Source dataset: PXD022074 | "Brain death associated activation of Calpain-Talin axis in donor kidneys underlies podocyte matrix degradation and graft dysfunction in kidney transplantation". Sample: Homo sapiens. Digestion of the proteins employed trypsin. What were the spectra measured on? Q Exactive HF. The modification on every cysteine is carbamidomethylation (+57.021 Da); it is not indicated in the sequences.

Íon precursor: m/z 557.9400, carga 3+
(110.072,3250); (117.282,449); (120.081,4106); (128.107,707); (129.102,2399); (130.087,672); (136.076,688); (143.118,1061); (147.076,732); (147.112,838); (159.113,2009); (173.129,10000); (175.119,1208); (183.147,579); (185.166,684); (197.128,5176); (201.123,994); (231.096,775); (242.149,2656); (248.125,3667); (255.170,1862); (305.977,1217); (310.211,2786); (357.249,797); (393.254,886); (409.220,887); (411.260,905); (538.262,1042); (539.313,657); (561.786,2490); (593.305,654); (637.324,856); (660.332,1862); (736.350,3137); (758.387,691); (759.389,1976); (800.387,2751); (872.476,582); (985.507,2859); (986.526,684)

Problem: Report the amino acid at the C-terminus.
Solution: Arginine, i.e. R.

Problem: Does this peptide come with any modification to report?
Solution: None to report.

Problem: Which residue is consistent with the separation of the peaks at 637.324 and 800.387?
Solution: Here the gap is 163.063, a match for tyrosine (Y) with its residue mass of 163.063.

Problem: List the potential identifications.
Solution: SLFSDHGKYVESFR
Confidence in the match: firm

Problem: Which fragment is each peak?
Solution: 175.12 y1, 409.22 y3, 538.26 y4, 637.32 y5, 800.39 y6, 985.51 y8, 561.79 y9²⁺, 736.35 y12²⁺, 201.12 b2, 173.13 a2, 110.07 imm(H), 120.08 imm(F), 136.08 imm(Y)

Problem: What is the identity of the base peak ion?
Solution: That's a2 at m/z 173.129, in other words the first 2 residues (SL), charge 1+, minus CO.

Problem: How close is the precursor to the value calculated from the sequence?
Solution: Calc. m/z 557.9424, error -4.2 ppm.

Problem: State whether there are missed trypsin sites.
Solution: 1 skipped, after K8.